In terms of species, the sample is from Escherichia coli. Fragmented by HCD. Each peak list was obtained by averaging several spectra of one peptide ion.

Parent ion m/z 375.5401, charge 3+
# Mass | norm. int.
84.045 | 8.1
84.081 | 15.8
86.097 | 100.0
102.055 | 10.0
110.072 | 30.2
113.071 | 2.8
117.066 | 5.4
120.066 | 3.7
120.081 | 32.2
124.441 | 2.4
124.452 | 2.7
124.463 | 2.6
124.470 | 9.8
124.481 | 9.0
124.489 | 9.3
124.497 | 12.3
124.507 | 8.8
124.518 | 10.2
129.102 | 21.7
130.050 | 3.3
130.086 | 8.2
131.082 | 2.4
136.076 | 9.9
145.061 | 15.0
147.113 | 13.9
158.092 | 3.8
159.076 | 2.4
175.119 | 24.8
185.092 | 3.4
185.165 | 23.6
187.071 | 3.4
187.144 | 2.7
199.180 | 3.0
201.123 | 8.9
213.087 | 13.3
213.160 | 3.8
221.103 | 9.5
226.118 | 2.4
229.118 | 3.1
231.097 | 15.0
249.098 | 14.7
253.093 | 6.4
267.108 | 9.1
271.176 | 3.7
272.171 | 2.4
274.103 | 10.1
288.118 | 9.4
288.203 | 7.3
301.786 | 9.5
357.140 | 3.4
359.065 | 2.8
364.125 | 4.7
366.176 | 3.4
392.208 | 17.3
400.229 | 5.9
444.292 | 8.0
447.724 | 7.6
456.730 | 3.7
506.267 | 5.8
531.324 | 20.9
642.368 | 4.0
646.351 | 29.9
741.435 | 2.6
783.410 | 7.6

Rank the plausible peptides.
LVEHDSGVIR
Assignment confidence: secure
Could also be: n/a

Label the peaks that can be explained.
84.045,immonium E-H2O
86.097,immonium L/I
102.055,immonium E
110.072,immonium H
117.066,int. SG-CO
145.061,int. SG
158.092,y1-NH3
175.119,y1
185.165,a2
201.123,int. VE-CO
213.160,b2
229.118,int. VE
249.098,int. EH-H2O
253.093,int. HD
267.108,int. EH
271.176,y2-NH3
288.203,y2
366.176,int. VEH
392.208,y7(2+)
444.292,y4
447.724,y8-H2O(2+)
456.730,y8(2+)
506.267,y9(2+)
531.324,y5
646.351,y6
783.410,y7

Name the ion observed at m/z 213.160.
m/z 213.160 corresponds to b2, i.e. the first 2 residues (LV), charge 1+.